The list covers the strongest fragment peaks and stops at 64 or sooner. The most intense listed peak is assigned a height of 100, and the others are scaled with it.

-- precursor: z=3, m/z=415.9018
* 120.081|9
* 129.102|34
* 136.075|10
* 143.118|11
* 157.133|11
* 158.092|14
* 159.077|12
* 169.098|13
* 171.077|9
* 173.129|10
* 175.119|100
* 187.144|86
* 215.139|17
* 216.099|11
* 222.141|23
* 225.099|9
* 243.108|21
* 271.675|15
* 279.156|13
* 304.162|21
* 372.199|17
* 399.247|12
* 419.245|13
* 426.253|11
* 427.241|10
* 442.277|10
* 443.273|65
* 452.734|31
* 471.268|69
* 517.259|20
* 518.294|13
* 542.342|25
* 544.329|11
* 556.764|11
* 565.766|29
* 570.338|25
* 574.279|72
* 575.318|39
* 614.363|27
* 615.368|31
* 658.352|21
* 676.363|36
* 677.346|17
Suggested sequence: GRGTVVTGTLER (confident)
Chemical formula: C51H92N18O18; Calculated mass: 1244.6837 Da; Explained intensity: 43%; Backbone bonds with an ion: 7 of 11; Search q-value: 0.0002; Protein: Elongation factor Tu, mitochondrial (Tufm, Q8BFR5); Residues: 270-281; Protein's organism: Mus musculus; Neutral mass: 1244.684 Da; Specificity: one end was not made by the enzyme; Residues the ladder does not order: G1-T4, T9-L10
Annotation: {"158.09": "y1-NH3", "175.12": "y1", "279.16": "y5-H2O++", "304.16": "y2", "372.20": "b4", "443.27": "a5", "471.27": "b5", "518.29": "y4", "542.34": "a6", "570.34": "b6", "575.32": "y5", "658.35": "y6-H2O", "676.36": "y6"}

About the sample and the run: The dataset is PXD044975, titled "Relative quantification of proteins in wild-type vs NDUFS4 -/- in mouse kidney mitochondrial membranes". Sample species: Mus musculus. Kidney mitochondrial membranes (20 µg) digested with trypsin in 0.5% deoxycholate for 48 h; deoxycholate removed by ethyl acetate extraction; nano C18 reverse-phase LC, 84 min gradient; Q Exactive Plus, HCD top-10 DDA, label-free. Proteins were digested with trypsin. The spectra were recorded with HCD fragmentation.